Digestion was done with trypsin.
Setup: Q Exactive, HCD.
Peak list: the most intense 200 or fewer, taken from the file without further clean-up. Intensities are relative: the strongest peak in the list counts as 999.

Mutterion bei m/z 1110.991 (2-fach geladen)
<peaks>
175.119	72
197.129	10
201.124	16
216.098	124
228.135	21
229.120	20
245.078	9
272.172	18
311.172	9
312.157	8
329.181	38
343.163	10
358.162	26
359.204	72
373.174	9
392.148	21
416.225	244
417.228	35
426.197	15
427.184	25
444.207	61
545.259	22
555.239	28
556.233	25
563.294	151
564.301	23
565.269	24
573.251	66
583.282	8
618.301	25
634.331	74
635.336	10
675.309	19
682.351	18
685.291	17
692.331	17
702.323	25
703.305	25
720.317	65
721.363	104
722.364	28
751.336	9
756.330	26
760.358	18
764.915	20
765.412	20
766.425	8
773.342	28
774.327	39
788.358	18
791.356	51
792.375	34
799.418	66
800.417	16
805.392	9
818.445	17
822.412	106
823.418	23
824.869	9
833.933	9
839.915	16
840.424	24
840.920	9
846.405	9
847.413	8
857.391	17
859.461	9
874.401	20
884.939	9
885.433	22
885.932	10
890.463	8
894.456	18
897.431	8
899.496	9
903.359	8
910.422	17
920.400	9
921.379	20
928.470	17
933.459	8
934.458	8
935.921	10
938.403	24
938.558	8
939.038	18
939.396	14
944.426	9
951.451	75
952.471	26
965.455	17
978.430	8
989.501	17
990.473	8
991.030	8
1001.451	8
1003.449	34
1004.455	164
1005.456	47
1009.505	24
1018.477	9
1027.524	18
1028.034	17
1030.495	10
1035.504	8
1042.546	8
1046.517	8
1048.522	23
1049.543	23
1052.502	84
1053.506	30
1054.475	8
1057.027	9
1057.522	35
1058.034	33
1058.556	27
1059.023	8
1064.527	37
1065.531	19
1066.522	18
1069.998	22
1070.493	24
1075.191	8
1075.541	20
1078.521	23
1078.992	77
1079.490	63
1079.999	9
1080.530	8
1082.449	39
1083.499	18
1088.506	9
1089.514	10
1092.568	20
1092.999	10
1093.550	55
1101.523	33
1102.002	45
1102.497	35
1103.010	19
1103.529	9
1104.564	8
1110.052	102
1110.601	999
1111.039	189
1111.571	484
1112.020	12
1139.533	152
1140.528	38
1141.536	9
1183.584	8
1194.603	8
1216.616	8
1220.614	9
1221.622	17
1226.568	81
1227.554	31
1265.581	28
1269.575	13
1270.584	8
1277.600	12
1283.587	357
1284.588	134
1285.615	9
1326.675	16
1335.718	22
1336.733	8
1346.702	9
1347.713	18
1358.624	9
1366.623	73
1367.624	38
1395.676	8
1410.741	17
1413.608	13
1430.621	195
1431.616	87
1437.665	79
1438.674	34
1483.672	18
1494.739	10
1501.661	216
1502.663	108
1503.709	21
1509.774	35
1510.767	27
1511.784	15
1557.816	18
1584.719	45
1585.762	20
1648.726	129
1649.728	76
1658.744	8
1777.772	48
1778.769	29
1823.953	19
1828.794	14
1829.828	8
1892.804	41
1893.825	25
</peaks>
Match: TNLDEFAM[+15.9949]GSSTETSAFGPSR (secure)
Intensity explained: 51% | Backbone bonds with an ion: 18 of 20 | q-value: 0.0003
Peaks accounted for:
175.119: y1
359.204: y3
416.225: y4
563.294: y5
634.331: y6
721.363: y7
822.412: y8
951.451: y9
1052.502: y10
1139.533: y11
1226.568: y12
1283.587: y13
1430.621: y14
1501.661: y15
751.336: y15^2
1648.726: y16
824.869: y16^2
1777.772: y17
1892.804: y18
1003.449: y19^2
216.098: b2
329.181: b3
444.207: b4
573.251: b5
720.317: b6
791.356: b7
1082.449: b10
805.392: y8-NH3
1265.581: y13-H2O
1366.623: y14-CH4SO
1413.608: y14-NH3
1437.665: y15-CH4SO
1584.719: y16-CH4SO
1828.794: y18-CH4SO
311.172: b3-H2O
312.157: b3-NH3
426.197: b4-H2O
427.184: b4-NH3
555.239: b5-H2O
773.342: b7-H2O
774.327: b7-NH3
874.401: b8-CH4SO
545.259: a5
692.331: a6
1078.992: parent-CH4SO^2
201.124: internal-LD-CO
228.135: internal-NL
229.120: internal-LD
245.078: internal-DE
343.163: internal-NLD
358.162: internal-LDE
392.148: internal-DEF
417.228: y4 isotope
564.301: y5 isotope
635.336: y6 isotope
722.364: y7 isotope
823.418: y8 isotope
1053.506: y10 isotope
1079.490: parent-CH4SO^2 isotope
1079.999: parent-CH4SO^2 2nd isotope
1140.528: y11 isotope
1141.536: y11 2nd isotope
1227.554: y12 isotope
1284.588: y13 isotope
1367.624: y14-CH4SO isotope
1431.616: y14 isotope
1438.674: y15-CH4SO isotope
1502.663: y15 isotope
1649.728: y16 isotope
1778.769: y17 isotope
1893.825: y18 isotope